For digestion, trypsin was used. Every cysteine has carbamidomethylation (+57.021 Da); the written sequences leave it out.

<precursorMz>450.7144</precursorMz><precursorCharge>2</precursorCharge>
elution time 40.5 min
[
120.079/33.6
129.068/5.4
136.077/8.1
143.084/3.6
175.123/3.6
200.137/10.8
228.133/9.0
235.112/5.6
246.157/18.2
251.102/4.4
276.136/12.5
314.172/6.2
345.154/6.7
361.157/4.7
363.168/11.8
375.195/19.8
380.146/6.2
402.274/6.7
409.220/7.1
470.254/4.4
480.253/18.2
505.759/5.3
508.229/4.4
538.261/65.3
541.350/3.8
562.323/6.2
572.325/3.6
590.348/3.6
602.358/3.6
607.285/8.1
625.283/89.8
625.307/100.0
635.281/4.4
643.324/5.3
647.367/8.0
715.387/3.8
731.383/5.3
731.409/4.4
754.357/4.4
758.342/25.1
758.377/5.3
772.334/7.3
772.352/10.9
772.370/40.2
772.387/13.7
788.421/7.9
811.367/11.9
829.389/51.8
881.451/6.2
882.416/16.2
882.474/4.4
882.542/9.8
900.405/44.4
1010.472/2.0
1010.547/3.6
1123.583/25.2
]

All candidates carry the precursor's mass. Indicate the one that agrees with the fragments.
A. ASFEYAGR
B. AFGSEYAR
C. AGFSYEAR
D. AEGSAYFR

AGFSYEAR (C). For the b and y ions, the match counts are 1 for A, 7 for B, 9 for C and 2 for D.

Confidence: near certain
Peak assignments: 175.123 -> y1 | 246.157 -> y2 | 375.195 -> y3 | 538.261 -> y4 | 625.283 -> y5 | 772.370 -> y6 | 829.389 -> y7 | 129.068 -> b2 | 276.136 -> b3 | 363.168 -> b4 | 607.285 -> y5-H2O | 754.357 -> y6-H2O | 811.367 -> y7-H2O | 345.154 -> b4-H2O | 508.229 -> b5-H2O | 251.102 -> internal SY | 380.146 -> internal SYE | 120.079 -> immonium F | 136.077 -> immonium Y